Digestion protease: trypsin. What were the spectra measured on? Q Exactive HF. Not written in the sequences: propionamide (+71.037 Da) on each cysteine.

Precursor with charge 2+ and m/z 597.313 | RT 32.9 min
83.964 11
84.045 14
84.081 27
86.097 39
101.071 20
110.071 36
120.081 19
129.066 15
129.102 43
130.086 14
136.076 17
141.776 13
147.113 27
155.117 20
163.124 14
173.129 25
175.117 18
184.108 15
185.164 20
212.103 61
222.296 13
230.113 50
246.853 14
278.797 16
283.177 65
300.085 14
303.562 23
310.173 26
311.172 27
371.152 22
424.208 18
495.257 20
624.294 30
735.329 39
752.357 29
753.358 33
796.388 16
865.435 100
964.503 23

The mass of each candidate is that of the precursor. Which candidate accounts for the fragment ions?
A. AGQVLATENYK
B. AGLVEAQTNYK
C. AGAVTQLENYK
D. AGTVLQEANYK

Candidate D. Counting the matched b and y ions gives 3 for A, 3 for B, 3 for C and 9 for D.

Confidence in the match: 99%
Identified fragments:
- 84.045: imm E-H2O
- 84.081: imm K-NH3
- 86.097: imm L/I
- 101.071: a2
- 129.066: b2
- 129.102: y1-H2O
- 130.086: y1-NH3
- 136.076: imm Y
- 147.113: y1
- 212.103: b3-H2O
- 230.113: b3
- 310.173: y2
- 311.172: b4-H2O
- 495.257: y4
- 624.294: y5
- 735.329: y6-NH3
- 752.357: y6
- 865.435: y7
- 964.503: y8